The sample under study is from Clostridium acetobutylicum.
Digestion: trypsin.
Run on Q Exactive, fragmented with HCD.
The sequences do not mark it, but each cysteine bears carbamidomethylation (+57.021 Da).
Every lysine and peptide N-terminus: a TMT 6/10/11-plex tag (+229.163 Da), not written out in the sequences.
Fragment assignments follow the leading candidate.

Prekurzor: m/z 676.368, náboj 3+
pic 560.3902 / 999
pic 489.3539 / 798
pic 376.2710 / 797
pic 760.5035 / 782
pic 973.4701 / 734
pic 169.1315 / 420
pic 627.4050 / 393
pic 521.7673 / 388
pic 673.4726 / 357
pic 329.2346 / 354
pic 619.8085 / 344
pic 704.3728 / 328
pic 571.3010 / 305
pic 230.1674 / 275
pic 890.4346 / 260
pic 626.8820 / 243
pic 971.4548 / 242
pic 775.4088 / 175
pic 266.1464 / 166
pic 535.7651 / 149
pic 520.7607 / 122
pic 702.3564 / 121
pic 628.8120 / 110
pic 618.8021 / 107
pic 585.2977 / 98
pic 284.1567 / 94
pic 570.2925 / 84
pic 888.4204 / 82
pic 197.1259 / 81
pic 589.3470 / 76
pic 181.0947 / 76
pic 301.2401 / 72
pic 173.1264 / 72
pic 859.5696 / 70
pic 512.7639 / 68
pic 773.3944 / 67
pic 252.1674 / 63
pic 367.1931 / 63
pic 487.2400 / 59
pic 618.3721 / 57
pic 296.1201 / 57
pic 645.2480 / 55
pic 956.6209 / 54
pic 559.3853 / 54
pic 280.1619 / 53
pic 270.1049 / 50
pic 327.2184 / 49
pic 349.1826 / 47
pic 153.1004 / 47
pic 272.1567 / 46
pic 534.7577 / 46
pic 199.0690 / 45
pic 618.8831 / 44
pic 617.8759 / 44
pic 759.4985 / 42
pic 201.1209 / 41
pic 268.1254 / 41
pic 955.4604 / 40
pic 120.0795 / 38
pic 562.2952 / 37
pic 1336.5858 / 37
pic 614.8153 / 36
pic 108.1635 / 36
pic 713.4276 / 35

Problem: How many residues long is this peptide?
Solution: Length: 14 residues.

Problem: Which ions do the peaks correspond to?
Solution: [(169.1315, "int(PV-28)"), (173.1264, "int(SI-28)"), (197.1259, "int(PV)"), (201.1209, "int(SI)"), (230.1674, "tag ion"), (266.1464, "int(PVS-18)"), (272.1567, "int(SIA)"), (284.1567, "int(PVS)"), (301.2401, "a1"), (329.2346, "b1"), (376.2710, "y1"), (489.3539, "y2"), (560.3902, "y3"), (589.3470, "b3"), (673.4726, "y4"), (704.3728, "b4"), (760.5035, "y5"), (775.4088, "b5"), (859.5696, "y6"), (890.4346, "b6"), (956.6209, "y7"), (973.4701, "b7-98"), (1336.5858, "b10-18")]

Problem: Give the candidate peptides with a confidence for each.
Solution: VPYDADT(+79.97)PVSIALK (secure, 99%)

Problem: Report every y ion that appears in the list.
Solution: y1, y2, y3, y4, y5, y6 and y7.